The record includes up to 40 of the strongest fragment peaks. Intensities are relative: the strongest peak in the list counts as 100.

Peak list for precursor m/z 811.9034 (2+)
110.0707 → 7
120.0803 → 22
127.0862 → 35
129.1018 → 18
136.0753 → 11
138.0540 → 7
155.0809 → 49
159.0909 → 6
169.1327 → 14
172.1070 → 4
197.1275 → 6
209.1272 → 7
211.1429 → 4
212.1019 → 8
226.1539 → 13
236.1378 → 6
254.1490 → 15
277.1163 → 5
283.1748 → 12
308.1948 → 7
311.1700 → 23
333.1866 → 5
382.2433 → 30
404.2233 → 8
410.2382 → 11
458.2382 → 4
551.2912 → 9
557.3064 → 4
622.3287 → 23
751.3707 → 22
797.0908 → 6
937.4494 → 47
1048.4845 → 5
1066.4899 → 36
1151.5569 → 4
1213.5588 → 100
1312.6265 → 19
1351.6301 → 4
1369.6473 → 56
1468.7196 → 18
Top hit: GPVGVFEWEAFARGT
Conf.: confident, 99%
Alternative assignments: none
Modified residues: none | Formula: C76H107N19O21 | Monoisotopic mass: 1621.7889 Da | Precursor error: +2.1 ppm | Cleavages seen: 11 of 14 | Organism: Homo sapiens | Precursor neutral mass: 1621.792 Da
Interpreted peaks:
- 1213.5588: y10
- 1369.6473: y12
- 155.0809: b2
- 937.4494: y8
- 1066.4899: y9
- 127.0862: a2
- 382.2433: a5
- 311.1700: b4
- 622.3287: y6
- 751.3707: y7
- 120.0803: Imm-F
- 1312.6265: y11
- 1468.7196: y13
- 254.1490: b3
- 169.1327: internal PV-CO
- 226.1539: a3
- 283.1748: a4
- 410.2382: b5
- 551.2912: y5
- 404.2233: y4
- 159.0909: Imm-W
- 236.1378: b3-H2O
- 197.1275: internal PV
- 277.1163: internal FE
- 333.1866: y3
- 1048.4845: y9-H2O
- 557.3064: b6
- 1351.6301: y12-H2O

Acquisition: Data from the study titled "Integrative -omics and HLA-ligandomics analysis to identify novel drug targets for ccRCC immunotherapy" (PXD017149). Organism of origin: Homo sapiens. The sample: material: tumor tissue; clinical group: clear cell renal cell carcinoma; extract: HLA class II peptides (Tü39 and L243 immunoprecipitation). These peptides were analyzed without prior protease digestion. Which instrument and fragmentation? LTQ Orbitrap and HCD.